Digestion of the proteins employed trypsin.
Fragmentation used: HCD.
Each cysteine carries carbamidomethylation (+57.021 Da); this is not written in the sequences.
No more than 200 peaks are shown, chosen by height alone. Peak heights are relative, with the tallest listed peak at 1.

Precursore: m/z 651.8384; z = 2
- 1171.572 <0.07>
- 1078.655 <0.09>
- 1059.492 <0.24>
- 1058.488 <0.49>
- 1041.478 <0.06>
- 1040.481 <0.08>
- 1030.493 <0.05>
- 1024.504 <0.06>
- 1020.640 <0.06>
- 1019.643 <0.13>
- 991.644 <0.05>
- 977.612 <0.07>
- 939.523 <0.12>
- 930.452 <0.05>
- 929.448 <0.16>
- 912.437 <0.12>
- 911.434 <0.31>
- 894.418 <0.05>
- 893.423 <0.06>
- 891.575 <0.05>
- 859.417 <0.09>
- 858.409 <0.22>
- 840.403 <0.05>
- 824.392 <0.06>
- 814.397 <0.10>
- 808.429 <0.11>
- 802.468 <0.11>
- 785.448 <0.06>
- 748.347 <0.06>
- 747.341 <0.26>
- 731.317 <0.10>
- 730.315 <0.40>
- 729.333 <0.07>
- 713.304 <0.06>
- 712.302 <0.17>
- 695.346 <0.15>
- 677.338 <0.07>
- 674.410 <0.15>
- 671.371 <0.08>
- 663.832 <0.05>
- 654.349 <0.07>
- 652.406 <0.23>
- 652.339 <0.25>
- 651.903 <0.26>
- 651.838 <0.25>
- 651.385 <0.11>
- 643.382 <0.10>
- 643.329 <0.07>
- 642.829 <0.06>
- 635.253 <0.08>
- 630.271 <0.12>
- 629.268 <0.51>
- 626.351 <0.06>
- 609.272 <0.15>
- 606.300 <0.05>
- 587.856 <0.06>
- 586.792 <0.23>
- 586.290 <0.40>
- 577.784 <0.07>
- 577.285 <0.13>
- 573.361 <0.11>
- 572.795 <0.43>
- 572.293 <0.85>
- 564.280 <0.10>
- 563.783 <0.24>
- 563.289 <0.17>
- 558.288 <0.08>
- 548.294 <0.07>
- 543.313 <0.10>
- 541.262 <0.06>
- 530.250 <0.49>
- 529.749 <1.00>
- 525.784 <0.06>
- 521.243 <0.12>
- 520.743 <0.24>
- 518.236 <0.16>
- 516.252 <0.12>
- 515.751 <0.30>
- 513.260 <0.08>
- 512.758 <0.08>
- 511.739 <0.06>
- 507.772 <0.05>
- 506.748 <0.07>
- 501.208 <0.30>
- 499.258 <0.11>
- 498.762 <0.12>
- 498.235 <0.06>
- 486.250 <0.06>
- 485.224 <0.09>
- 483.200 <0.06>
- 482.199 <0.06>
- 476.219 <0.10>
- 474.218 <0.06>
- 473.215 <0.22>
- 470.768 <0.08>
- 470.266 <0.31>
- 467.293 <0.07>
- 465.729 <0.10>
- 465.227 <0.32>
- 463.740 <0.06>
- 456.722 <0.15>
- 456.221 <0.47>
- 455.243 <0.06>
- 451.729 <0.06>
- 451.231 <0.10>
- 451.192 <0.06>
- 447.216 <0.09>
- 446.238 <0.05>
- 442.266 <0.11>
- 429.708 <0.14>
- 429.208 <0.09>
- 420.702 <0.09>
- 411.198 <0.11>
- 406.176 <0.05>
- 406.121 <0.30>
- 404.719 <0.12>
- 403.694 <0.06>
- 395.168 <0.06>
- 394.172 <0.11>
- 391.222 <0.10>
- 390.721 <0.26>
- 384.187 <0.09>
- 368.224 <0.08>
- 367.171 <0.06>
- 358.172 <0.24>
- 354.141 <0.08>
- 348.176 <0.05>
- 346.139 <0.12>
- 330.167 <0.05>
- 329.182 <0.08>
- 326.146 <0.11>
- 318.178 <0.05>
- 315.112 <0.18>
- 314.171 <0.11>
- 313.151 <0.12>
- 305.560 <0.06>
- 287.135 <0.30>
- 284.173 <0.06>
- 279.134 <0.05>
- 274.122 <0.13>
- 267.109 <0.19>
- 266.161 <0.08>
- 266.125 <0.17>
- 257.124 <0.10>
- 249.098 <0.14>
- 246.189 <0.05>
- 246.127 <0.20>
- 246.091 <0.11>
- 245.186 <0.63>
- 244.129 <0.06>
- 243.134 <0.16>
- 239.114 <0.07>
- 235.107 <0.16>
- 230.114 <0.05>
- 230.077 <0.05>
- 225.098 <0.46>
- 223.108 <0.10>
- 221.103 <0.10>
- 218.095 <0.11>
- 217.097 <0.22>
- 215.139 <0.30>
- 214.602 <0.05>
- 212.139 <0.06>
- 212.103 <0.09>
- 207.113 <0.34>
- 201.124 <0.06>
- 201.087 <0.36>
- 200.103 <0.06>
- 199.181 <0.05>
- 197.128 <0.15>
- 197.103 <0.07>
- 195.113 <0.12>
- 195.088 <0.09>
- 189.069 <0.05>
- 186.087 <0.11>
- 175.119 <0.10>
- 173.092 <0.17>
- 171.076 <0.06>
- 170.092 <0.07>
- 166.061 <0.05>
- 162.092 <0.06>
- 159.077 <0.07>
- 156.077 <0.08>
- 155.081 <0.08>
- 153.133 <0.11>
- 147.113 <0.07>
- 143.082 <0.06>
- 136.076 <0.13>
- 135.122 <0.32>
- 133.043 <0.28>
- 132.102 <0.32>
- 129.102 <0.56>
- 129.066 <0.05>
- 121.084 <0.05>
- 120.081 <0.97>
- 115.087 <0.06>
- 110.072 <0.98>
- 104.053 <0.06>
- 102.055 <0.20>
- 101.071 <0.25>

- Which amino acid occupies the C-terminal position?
  It is leucine or isoleucine (L/I).

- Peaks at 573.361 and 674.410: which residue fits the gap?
  The distance between the peaks is 101.049, which fits the residue mass of threonine (T), 101.048.

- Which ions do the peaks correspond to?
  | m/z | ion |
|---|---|
| 529.75 | b9++ |
| 110.07 | imm(H) |
| 120.08 | imm(F) |
| 245.19 | y2 |
| 629.27 | b5 |
| 530.25 | b9++ isotope |
| 1058.49 | b9 |
| 456.22 | b8-H2O++ |
| 730.32 | b6 |
| 586.29 | b10++ |
| 201.09 | internal AE |
| 207.11 | a2 |
| 465.23 | b8++ |
| 132.10 | y1 |
| 470.27 | y8++ |
| 911.43 | b8-H2O |
| 501.21 | b4 |
| 215.14 | internal EI-CO |
| 652.34 | p++ isotope |
| 101.07 | imm(Q) |
| 651.84 | p++ |
| 520.74 | b9-H2O++ |
| 1059.49 | b9 isotope |
| 586.79 | b10++ isotope |
| 473.22 | a4 |
| 217.10 | b2-H2O |
| 858.41 | b7 |
| 102.06 | imm(E) |
| 267.11 | internal EH |
| 266.13 | internal HQ |
| 712.30 | b6-H2O |
| 173.09 | internal AE-CO |
| 235.11 | b2 |
| 243.13 | internal EI |
| 929.45 | b8 |
| 456.72 | b8-H2O++ isotope |
| 674.41 | y6 |
| 429.71 | b7++ |
| 249.10 | internal EH-H2O |
| 577.29 | b10-H2O++ |
| 912.44 | b8-H2O isotope |
| 521.24 | b9-H2O++ isotope |
| 346.14 | b3-H2O |
| 939.52 | y8 |
| 630.27 | b5 isotope |
| 573.36 | y5 |
| 802.47 | y7 |
| 442.27 | internal KAEI |
| 314.17 | internal AEI |
| 731.32 | b6 isotope |
| 465.73 | b8++ isotope |
| 212.10 | internal QT-H2O |
| 859.42 | b7 isotope |
| 420.70 | b7-H2O++ |
| 1040.48 | b9-H2O |
| 470.77 | y8++ isotope |
| 354.14 | internal SEH |
| 329.18 | internal KAE |
| 577.78 | b10-H2O++ isotope |
| 1171.57 | b10 |
| 643.33 | p-NH3++ |
| 239.11 | internal EH-CO |
| 642.83 | p-H2O++ |
| 482.20 | internal SEHQ |
| 1041.48 | b9-H2O isotope |
| 713.30 | b6-H2O isotope |
| 367.17 | internal HQT |
| 474.22 | a4 isotope |
| 525.78 | y9-H2O++ |
| 395.17 | internal EHQ |
| 230.11 | internal QT |
| 840.40 | b7-H2O |
| 1030.49 | a9 |
| 246.19 | y2 isotope |
| 930.45 | b8 isotope |
| 121.08 | imm(F) isotope |

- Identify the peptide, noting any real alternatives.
  FSEHQTKAEIL
Confidence: 0.99